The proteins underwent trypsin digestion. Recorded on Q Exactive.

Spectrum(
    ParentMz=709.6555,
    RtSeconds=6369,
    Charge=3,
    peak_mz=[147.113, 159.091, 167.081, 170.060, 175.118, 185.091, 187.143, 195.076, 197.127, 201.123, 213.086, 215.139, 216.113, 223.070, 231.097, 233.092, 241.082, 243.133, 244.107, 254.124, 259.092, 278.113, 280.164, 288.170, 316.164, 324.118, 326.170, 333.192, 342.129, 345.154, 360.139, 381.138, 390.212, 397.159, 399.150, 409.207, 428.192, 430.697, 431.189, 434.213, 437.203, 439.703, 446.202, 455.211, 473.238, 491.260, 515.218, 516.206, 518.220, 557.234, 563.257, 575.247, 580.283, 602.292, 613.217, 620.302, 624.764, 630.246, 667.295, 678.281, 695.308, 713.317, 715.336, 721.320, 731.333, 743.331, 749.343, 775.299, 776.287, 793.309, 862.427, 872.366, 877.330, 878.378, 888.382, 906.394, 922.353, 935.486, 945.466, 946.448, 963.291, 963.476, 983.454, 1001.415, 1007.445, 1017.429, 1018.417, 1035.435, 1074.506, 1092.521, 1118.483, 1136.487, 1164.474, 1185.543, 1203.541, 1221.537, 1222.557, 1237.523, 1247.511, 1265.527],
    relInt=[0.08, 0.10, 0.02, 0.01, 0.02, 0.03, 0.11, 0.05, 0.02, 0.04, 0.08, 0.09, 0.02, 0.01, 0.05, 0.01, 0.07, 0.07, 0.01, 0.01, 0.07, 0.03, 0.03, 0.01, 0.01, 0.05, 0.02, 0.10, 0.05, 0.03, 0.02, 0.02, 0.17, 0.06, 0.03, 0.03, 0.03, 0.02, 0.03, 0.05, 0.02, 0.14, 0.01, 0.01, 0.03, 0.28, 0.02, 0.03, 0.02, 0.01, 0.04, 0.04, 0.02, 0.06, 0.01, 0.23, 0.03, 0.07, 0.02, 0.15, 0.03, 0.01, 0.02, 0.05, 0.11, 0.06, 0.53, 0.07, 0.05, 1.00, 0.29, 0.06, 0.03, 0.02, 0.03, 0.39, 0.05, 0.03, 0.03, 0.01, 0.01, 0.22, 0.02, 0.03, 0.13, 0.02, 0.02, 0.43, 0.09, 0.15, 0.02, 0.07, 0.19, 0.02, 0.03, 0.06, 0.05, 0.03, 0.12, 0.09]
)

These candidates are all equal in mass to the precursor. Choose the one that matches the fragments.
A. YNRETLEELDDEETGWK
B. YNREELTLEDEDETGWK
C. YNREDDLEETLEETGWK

Option: C; peptide: YNREDDLEETLEETGWK.

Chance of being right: 99%
Marked peaks: y(1) 147.11; y(2) 333.19; y(3) 390.21; y(4) 491.26; y(5) 620.30; y(6) 749.34; y(7) 862.43; y(8) 963.48; y(9) 1092.52; b(2) 278.11; b(3) 434.21; b(4) 563.26; b(5) 678.28; b(6) 793.31; b(6)^2 397.16; b(7) 906.39; b(8) 1035.44; b(8)^2 518.22; b(9) 1164.47; b(10) 1265.53; y(2)-NH3 316.16; y(5)-H2O 602.29; y(6)-H2O 731.33; y(8)-H2O 945.47; y(8)-NH3 946.45; y(8)-H2O^2 473.24; y(9)-H2O 1074.51; y(10)-H2O 1203.54; b(6)-H2O 775.30; b(6)-NH3 776.29; b(7)-H2O 888.38; b(8)-H2O 1017.43; b(8)-NH3 1018.42; b(10)-H2O 1247.51; a(8) 1007.45; a(9) 1136.49; a(10) 1237.52; internal-TL-CO 187.14; internal-TL-H2O 197.13; internal-ET-H2O 213.09; internal-TL 215.14; internal-GW-CO 216.11; internal-ET 231.10; internal-EE-H2O 241.08; internal-LE 243.13; internal-GW 244.11; internal-EE 259.09; internal-EET-H2O 342.13; internal-TGW 345.15; internal-EET 360.14; internal-NRED 515.22; internal-REDD 516.21; imm(W) 159.09